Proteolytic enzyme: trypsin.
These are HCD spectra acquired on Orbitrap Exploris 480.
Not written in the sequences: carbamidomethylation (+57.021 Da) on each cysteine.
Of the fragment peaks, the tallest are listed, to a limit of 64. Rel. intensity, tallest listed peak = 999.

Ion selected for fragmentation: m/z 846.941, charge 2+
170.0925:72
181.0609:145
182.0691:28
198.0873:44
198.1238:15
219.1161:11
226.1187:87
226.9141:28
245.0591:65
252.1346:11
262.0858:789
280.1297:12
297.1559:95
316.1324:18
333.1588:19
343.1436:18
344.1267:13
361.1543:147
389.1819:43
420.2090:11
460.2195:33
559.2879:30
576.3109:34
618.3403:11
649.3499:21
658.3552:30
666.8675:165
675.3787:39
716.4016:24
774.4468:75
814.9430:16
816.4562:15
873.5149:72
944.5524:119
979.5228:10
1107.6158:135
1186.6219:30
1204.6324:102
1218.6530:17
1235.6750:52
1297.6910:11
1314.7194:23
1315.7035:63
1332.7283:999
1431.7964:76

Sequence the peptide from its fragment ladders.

The precursor appears at m/z 846.941 with charge 2+; its neutral mass is 1691.867 Da.

From a start of water plus a proton (19.018), the y ions read from the C-terminal end:
y? 420.2090: +401.1912 = an unassigned stretch
y? 576.3109: +156.1019 = R
y? 675.3787: +99.0678 = V
y? 774.4468: +99.0681 = V
y? 873.5149: +99.0681 = V
y? 944.5524: +71.0375 = A
y? 1107.6158: +163.0634 = Y
y? 1235.6750: +128.0592 = Q
y? 1332.7283: +97.0533 = P
y? 1431.7964: +99.0681 = V
From the last y ion up to MH+: 261.08 = a gap consistent with C(+57.02) + T, or M(+15.99) + N

b ladder from the N-terminus, baseline proton = 1.007:
b2 262.0858: +261.0785 = a gap consistent with C(+57.02) + T, or M(+15.99) + N
b3 361.1543: +99.0685 = V

These singly charged ions give only part of the sequence: {261.0785}VPQYAVVVR{401.1912}.

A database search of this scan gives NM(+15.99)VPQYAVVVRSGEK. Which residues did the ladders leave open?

- NM(+15.99): calculated 261.078, observed 261.0785
- SGEK: calculated 401.191, observed 401.1912
The peptide's calculated mass is 1691.866 Da.

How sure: secure
Explained peaks: 198.0873 -> b2-CH4SO, 198.1238 -> int(PQ-CO), 226.1187 -> int(PQ), 245.0591 -> b2-NH3, 262.0858 -> b2, 297.1559 -> b3-CH4SO, 333.1588 -> a3, 343.1436 -> b3-H2O, 344.1267 -> b3-NH3, 361.1543 -> b3, 389.1819 -> int(PQY), 420.2090 -> y4, 460.2195 -> int(PQYA), 559.2879 -> y5-NH3, 576.3109 -> y5, 618.3403 -> y11²⁺, 658.3552 -> y6-NH3, 666.8675 -> y12²⁺, 675.3787 -> y6, 716.4016 -> y13²⁺, 774.4468 -> y7, 814.9430 -> p-CH4SO²⁺, 873.5149 -> y8, 944.5524 -> y9, 1107.6158 -> y10, 1218.6530 -> y11-NH3, 1235.6750 -> y11, 1314.7194 -> y12-H2O, 1315.7035 -> y12-NH3, 1332.7283 -> y12, 1431.7964 -> y13